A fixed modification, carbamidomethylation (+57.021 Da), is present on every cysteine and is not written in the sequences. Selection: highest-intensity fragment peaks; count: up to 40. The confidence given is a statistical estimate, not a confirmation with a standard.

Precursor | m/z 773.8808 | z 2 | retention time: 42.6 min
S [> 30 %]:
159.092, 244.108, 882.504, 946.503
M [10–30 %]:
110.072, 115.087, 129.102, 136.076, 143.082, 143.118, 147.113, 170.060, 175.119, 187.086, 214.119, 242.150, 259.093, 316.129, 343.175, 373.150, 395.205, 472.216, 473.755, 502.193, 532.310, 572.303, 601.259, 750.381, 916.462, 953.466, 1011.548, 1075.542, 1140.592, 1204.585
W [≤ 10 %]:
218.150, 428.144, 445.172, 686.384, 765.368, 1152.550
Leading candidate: VGWEEPVAM(+15.99)TGGVAK (confidence 99%)
Modified residues: oxidation on M9 | Formula: C68H107N17O22S | Precursor mass error: -1.7 ppm | Backbone bonds with an ion: 7 of 14 | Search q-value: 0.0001 | Measured neutral mass: 1545.747 Da
Ion assignments:
* 129.102 = a2
* 147.113 = y1
* 159.092 = immonium W
* 214.119 = internal GGV
* 218.150 = y2
* 244.108 = internal GW
* 259.093 = internal EE
* 316.129 = internal WE
* 343.175 = b3
* 373.150 = internal GWE
* 445.172 = internal WEE
* 472.216 = b4
* 473.755 = y10(2+)
* 502.193 = internal GWEE
* 532.310 = y6
* 601.259 = b5
* 686.384 = y8-64
* 750.381 = y8
* 765.368 = precursor-17(2+)
* 882.504 = y10-64
* 946.503 = y10
* 1011.548 = y11-64
* 1075.542 = y11
* 1140.592 = y12-64
* 1204.585 = y12

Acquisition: The analysed material came from Moorella thermoacetica ATCC 39073. Experimental condition: strain: ATCC 39073; material: spores; treatment: sporulation at 55 °C; medium: meat liver agar; extract: total spore protein extract. The protease used was trypsin. Peptides were fragmented with HCD and the spectra were recorded on Exactive Plus.